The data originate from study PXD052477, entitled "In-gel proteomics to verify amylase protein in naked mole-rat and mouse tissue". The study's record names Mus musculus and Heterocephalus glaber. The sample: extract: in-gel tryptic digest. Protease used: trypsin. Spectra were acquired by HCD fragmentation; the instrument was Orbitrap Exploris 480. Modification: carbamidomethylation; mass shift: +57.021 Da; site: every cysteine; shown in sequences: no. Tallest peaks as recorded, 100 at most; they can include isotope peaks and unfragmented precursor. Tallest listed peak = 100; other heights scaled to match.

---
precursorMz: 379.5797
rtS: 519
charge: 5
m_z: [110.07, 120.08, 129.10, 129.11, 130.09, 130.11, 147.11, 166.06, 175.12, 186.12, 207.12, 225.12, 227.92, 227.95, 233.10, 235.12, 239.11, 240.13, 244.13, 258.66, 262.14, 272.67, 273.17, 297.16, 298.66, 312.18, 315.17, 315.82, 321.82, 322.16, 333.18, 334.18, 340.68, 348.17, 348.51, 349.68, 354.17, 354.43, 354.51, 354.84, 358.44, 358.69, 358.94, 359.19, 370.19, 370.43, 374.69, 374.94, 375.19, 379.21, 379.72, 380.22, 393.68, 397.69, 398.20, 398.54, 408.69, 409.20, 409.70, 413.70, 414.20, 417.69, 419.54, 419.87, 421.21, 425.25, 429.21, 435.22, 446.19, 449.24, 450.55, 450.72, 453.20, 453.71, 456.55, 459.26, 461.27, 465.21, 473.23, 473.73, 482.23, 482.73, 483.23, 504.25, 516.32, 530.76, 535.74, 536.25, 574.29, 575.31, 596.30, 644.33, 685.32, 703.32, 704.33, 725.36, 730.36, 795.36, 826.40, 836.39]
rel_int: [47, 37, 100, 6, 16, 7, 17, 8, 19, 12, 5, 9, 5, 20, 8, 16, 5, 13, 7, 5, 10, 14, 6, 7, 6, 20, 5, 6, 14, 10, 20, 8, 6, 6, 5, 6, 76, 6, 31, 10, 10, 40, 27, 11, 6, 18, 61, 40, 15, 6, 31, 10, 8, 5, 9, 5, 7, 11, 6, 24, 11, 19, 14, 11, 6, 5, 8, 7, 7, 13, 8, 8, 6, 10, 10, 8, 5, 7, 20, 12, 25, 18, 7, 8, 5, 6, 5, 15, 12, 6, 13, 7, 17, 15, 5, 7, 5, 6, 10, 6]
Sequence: MEKDKSDPHTEFHHR
Posterior probability: 99%
Mods: none
Chemical formula: C80H120N26O26S
Matched intensity: 35%
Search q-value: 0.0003
Neutral mass: 1892.862 Da
Fragment annotation: Imm-H 110.07, Imm-F 120.08, Imm-R 129.11, y1 175.12, y3^2+ 225.12, a2 233.10, y4^2+ 298.66, y2 312.18, y7^3+ 321.82, y7^3+ isotope 322.16, y8^3+ 354.17, y8^3+ isotope 354.51, y8^3+ 2nd isotope 354.84, y6^2+ 413.70, y6^2+ isotope 414.20, b7^2+ 417.69, int(DKSD) 446.19, y3 449.24, y7-H2O^2+ 473.23, y7-H2O^2+ isotope 473.73, y7^2+ 482.23, y7^2+ isotope 482.73, y7^2+ 2nd isotope 483.23, y8^2+ 530.76, y4 596.30, y5 725.36, y6 826.40